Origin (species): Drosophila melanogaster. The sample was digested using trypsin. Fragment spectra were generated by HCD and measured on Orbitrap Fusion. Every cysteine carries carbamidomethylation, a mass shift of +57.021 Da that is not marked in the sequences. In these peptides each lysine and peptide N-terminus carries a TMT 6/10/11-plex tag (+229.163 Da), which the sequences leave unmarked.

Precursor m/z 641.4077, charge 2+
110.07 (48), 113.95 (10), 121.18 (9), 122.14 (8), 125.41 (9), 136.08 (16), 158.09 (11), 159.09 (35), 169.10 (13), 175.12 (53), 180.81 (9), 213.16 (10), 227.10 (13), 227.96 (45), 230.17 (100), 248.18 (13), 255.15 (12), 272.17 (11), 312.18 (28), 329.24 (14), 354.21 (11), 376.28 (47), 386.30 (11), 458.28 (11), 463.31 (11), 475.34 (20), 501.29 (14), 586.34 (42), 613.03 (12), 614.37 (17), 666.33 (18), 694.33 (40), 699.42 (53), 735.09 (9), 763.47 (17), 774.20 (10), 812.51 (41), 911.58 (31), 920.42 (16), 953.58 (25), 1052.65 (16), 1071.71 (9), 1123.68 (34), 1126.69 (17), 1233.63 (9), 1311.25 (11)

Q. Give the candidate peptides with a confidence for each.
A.
* VEQIIVVPR	firm

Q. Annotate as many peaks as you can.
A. 158.09 -> y1-NH3, 175.12 -> y1, 230.17 -> intact tag, 255.15 -> y2-NH3, 272.17 -> y2, 329.24 -> b1, 354.21 -> y3-NH3, 458.28 -> b2, 586.34 -> b3, 699.42 -> b4, 812.51 -> b5, 911.58 -> b6, 953.58 -> y8

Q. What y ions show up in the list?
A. y1, y2 and y8.

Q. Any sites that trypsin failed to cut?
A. No.

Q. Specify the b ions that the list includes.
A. b1, b2, b3, b4, b5 and b6.